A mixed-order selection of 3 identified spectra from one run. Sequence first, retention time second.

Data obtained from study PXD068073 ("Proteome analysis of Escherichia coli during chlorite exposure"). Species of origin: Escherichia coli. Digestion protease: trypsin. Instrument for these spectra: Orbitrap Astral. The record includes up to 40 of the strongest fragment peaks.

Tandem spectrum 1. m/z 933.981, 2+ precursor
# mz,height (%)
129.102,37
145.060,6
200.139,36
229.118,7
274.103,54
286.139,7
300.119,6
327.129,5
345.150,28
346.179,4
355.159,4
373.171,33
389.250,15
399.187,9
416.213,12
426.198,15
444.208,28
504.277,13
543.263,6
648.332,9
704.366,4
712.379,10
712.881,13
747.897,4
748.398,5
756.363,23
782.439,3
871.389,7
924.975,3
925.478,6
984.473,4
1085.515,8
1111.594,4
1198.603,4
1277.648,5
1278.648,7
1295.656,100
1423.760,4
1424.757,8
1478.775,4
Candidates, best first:
1. SGEVAKPLTLDHDDLTR: confident, 99%
Interpreted peaks:
145.060	b(2)
200.139	int. AK
229.118	int. EV
274.103	b(3)
286.139	int. GEV
355.159	b(4)-H2O
373.171	b(4)
389.250	y(3)
416.213	a(5)
426.198	b(5)-H2O
444.208	b(5)
504.277	y(4)
543.263	y(9)^2+
648.332	y(11)^2+
712.379	y(12)^2+
712.881	y(12)^2+ isotope
747.897	y(13)^2+
748.398	y(13)^2+ isotope
756.363	y(6)
782.439	b(8)
871.389	y(7)
924.975	precursor-H2O^2+
925.478	precursor-H2O^2+ isotope
984.473	y(8)
1085.515	y(9)
1111.594	b(11)
1198.603	y(10)
1277.648	y(11)-H2O
1278.648	y(11)-H2O isotope
1295.656	y(11)
1423.760	y(12)
Recorded at 20.6 min

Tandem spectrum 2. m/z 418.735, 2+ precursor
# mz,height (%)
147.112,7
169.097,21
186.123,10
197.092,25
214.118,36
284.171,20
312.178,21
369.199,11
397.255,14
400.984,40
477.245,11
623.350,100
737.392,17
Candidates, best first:
1. VNPELHK: confident, 99%
Interpreted peaks:
147.112	y(1)
186.123	a(2)
197.092	b(2)-NH3
214.118	b(2)
284.171	y(2)
312.178	y(5)^2+
369.199	y(6)^2+
397.255	y(3)
477.245	int. PELH
623.350	y(5)
737.392	y(6)
Recorded at 11.3 min

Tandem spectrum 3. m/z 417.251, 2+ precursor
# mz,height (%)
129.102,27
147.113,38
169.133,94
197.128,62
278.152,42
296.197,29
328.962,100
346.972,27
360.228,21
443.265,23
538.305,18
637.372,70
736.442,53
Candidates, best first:
1. PVVFIMK: confident, 99%
Interpreted peaks:
129.102	y(1)-H2O
147.113	y(1)
169.133	a(2)
197.128	b(2)
278.152	y(2)
296.197	b(3)
360.228	int. VFI
443.265	b(4)
538.305	y(4)
637.372	y(5)
736.442	y(6)
Recorded at 29.8 min